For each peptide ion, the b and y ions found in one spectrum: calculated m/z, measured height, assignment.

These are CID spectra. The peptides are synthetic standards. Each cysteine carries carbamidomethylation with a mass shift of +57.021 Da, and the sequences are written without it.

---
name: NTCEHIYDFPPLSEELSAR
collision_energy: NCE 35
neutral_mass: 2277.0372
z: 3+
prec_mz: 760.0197
mz: [216.098, 246.156, 288.161, 333.188, 376.129, 378.161, 396.198, 446.272, 459.692, 501.267, 505.171, 517.206, 549.793, 575.315, 590.740, 623.327, 639.266, 642.230, 680.841, 687.793, 704.357, 744.335, 755.314, 787.851, 791.389, 852.372, 887.444, 904.473, 916.893, 918.377, 951.965, 1001.526, 1031.981, 1033.404, 1052.470, 1082.504, 1098.579, 1180.473, 1245.647, 1277.526, 1360.674, 1374.578]
intensity: [1, 2, 1, 4, 1, 1, 1, 5, 1, 4, 1, 3, 100, 6, 9, 10, 36, 1, 2, 4, 9, 14, 1, 9, 20, 4, 1, 4, 6, 3, 2, 47, 2, 8, 1, 1, 14, 49, 1, 1, 1, 1]
label: ["b2", "y2", "y5++", "y3", "b3", "b6++", "y7++", "y4", "b7++", "y9++", "b4", "b8++", "y10++", "y5", "b9++", "y11++", "b10++", "b5", "y12++", "b11++", "y6", "b12++", "b6", "b13++", "y7", "b14++", "y15++", "y8", "b15++", "b7", "y16++", "y9", "y17++", "b8", "b18++", "y18++", "y10", "b9", "y11", "b10", "y12", "b11"]

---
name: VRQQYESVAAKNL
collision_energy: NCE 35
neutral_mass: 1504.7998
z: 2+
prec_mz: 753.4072
mz: [246.145, 256.177, 374.240, 384.235, 402.704, 416.232, 445.277, 446.220, 495.754, 512.294, 516.314, 531.272, 566.791, 615.382, 630.838, 675.357, 687.860, 702.414, 703.873, 804.400, 831.457, 891.432, 990.500, 994.520, 1061.537, 1122.579, 1132.575, 1250.638, 1260.670]
intensity: [4, 1, 11, 2, 1, 1, 10, 3, 4, 5, 9, 7, 4, 2, 7, 6, 100, 8, 4, 21, 2, 8, 43, 3, 48, 1, 81, 2, 20]
label: ["y2", "b2", "y3", "b3", "b6++", "y8++", "y4", "b7++", "b8++", "b4", "y5", "b9++", "b10++", "y6", "b11++", "b5", "b12++", "y7", "y12++", "b6", "y8", "b7", "b8", "y9", "b9", "y10", "b10", "y11", "b11"]

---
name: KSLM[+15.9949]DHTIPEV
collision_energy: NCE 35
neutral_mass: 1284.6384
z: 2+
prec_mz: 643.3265
mz: [216.134, 247.129, 296.144, 329.218, 344.182, 348.190, 364.673, 415.197, 457.266, 471.739, 476.254, 479.221, 520.266, 558.313, 579.279, 584.787, 591.281, 695.372, 728.340, 810.399, 829.387, 942.471, 957.435, 1039.524, 1070.519, 1157.551, 1168.567]
intensity: [1, 1, 1, 1, 57, 1, 1, 1, 3, 2, 1, 1, 4, 2, 1, 20, 2, 1, 3, 1, 3, 100, 1, 1, 1, 2, 1]
label: ["b2", "y2", "b5++", "b3", "y3", "y6++", "b6++", "b7++", "y4", "b8++", "b4", "y8++", "b9++", "y5", "y10++", "b10++", "b5", "y6", "b6", "y7", "b7", "b8", "y8", "b9", "y9", "y10", "b10"]

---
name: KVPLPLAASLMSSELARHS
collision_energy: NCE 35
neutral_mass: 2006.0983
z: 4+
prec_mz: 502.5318
mz: [157.421, 195.115, 200.109, 228.171, 238.129, 243.109, 267.140, 268.184, 292.169, 296.151, 324.726, 325.223, 356.690, 360.244, 377.526, 395.763, 399.210, 400.206, 406.536, 430.215, 438.307, 439.279, 443.723, 453.894, 470.247, 491.589, 509.243, 523.940, 535.360, 561.341, 561.635, 565.785, 583.331, 604.857, 609.301, 627.008, 634.693, 644.819, 648.373, 648.444, 680.338, 712.374, 719.481, 736.880, 769.437, 785.406, 790.519, 799.406, 877.551, 886.438, 890.475, 940.009, 990.635]
intensity: [1, 1, 1, 2, 1, 1, 1, 27, 1, 1, 15, 15, 2, 29, 2, 27, 1, 4, 4, 18, 28, 19, 7, 11, 3, 4, 16, 8, 11, 4, 4, 16, 2, 1, 34, 4, 2, 70, 21, 21, 100, 1, 7, 17, 1, 4, 2, 1, 1, 1, 1, 1, 1]
label: ["y4+++", "y5+++", "y3++", "b2", "y6+++", "y2", "y7+++", "b5++", "y5++", "y8+++", "b6++", "b3", "y6++", "b7++", "y10+++", "b8++", "y3", "y7++", "y11+++", "y12+++", "b4", "b9++", "y8++", "y13+++", "y4", "y14+++", "y9++", "y15+++", "b5", "b11++", "y16+++", "y10++", "y5", "b12++", "y11++", "y18+++", "b18+++", "y12++", "b13++", "b6", "y13++", "y6", "b7", "y14++", "b15++", "y15++", "b8", "y7", "b9", "y8", "y17++", "y18++", "b10"]

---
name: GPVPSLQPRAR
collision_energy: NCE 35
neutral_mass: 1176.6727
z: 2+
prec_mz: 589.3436
mz: [175.119, 246.156, 254.150, 314.188, 351.203, 370.730, 402.257, 414.246, 438.235, 462.772, 466.769, 499.310, 502.288, 512.307, 551.319, 560.833, 627.369, 679.377, 740.453, 776.430, 827.485, 924.537, 932.531, 1003.568, 1023.606]
intensity: [4, 2, 3, 1, 1, 1, 1, 1, 1, 100, 1, 12, 1, 6, 2, 4, 4, 2, 2, 1, 2, 22, 3, 7, 2]
label: ["y1", "y2", "b3", "y5++", "b4", "y6++", "y3", "y7++", "b5", "y8++", "b9++", "y4", "b10++", "y9++", "b6", "y10++", "y5", "b7", "y6", "b8", "y7", "y8", "b9", "b10", "y9"]

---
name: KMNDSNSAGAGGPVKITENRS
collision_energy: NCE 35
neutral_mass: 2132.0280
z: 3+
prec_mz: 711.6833
mz: [245.110, 253.122, 260.143, 262.151, 360.188, 374.186, 376.194, 389.163, 424.235, 424.682, 453.193, 489.213, 505.237, 517.222, 522.296, 550.807, 576.245, 579.317, 594.259, 606.284, 614.836, 643.347, 643.793, 678.865, 690.288, 719.368, 722.381, 764.383, 777.320, 779.403, 814.907, 822.919, 847.463, 848.357, 879.428, 880.432, 905.378, 936.449, 937.454, 946.532, 976.415, 1002.974, 1014.500, 1033.437, 1043.584, 1090.458, 1100.606, 1157.627, 1187.511, 1228.664, 1285.686, 1286.579, 1356.723, 1414.674, 1443.755, 1557.798, 1644.830]
intensity: [1, 1, 1, 1, 1, 1, 20, 1, 5, 5, 1, 12, 4, 1, 8, 6, 2, 9, 2, 27, 6, 15, 15, 7, 4, 26, 5, 8, 2, 13, 5, 69, 18, 11, 18, 26, 4, 1, 75, 5, 4, 100, 1, 3, 7, 10, 3, 6, 1, 1, 4, 9, 1, 1, 1, 1, 1]
label: ["b4++", "y4++", "b2", "y2", "y6++", "b3", "y3", "b7++", "y7++", "b8++", "b9++", "b4", "y4", "b11++", "y9++", "y10++", "b5", "y11++", "b13++", "y5", "y12++", "y13++", "b14++", "y14++", "b6", "y6", "y15++", "b16++", "b7", "y16++", "b17++", "y17++", "y7", "b8", "b18++", "y18++", "b9", "b19++", "y19++", "y8", "b10", "y20++", "b20++", "b11", "y9", "b12", "y10", "y11", "b13", "y12", "y13", "b14", "y14", "b15", "y15", "y16", "y17"]

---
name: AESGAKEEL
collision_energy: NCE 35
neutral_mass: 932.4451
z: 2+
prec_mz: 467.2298
mz: [132.102, 201.087, 259.645, 261.145, 288.119, 323.674, 337.161, 345.140, 367.190, 401.682, 416.178, 431.711, 518.282, 544.273, 589.319, 646.341, 673.315, 733.373, 802.358, 862.415]
intensity: [1, 41, 1, 1, 7, 1, 1, 2, 7, 16, 9, 3, 6, 2, 3, 15, 5, 100, 30, 1]
label: ["y1", "b2", "y4++", "y2", "b3", "y6++", "b7++", "b4", "y7++", "b8++", "b5", "y8++", "y4", "b6", "y5", "y6", "b7", "y7", "b8", "y8"]